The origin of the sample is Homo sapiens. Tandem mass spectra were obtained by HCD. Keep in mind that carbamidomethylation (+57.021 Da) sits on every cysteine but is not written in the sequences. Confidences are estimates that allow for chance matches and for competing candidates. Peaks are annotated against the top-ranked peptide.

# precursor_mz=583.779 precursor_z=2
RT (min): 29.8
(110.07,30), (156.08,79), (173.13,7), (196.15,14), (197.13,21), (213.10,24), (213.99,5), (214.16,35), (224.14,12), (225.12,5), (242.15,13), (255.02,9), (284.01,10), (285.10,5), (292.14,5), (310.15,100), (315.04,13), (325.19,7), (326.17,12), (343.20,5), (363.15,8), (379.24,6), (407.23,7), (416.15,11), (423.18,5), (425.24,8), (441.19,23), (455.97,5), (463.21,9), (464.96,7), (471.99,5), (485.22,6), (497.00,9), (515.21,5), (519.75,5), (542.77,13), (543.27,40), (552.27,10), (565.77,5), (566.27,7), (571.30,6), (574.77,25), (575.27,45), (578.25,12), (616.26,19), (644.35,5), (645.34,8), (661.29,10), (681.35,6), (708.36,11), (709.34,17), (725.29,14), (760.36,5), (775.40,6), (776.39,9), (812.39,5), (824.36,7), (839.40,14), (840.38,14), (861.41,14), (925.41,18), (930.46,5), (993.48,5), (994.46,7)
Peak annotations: y1 156.08, y2 213.10, y3 310.15, y4 441.19, y5 578.25, y6 725.29, y6++ 363.15, y7 824.36, y8 925.41, y8++ 463.21, y9++ 519.75, b2 242.15, b3 343.20, y3-H2O 292.14, y4-H2O 423.18, y6-CH4SO 661.29, y7-CH4SO 760.36, y8-CH4SO 861.41, b2-H2O 224.14, b2-NH3 225.12, b3-H2O 325.19, b3-NH3 326.17, b4-NH3 425.24, b5-H2O 571.30, b6-H2O 708.36, b6-NH3 709.34, b7-H2O 839.40, b7-NH3 840.38, b9-H2O 993.48, b9-NH3 994.46, a2 214.16, prec-H2O++ 574.77, prec-NH3++ 575.27, internal-M(ox)H 285.10, internal-M(ox)HM 416.15, internal-TVM(ox)H 485.22, internal-VM(ox)HM 515.21, Imm-H 110.07
Sequence: QLTVM(ox)HMPGH [0.99]
Modified residues: oxidation on M5
Intensity explained: 71%
Bond coverage: 9 of 9
Protein: Acyl-coenzyme A thioesterase MBLAC2 (MBLAC2, Q68D91)
Location: 161-170
Organism: Homo sapiens
Neutral mass: 1165.543 Da
Order taken from the database: none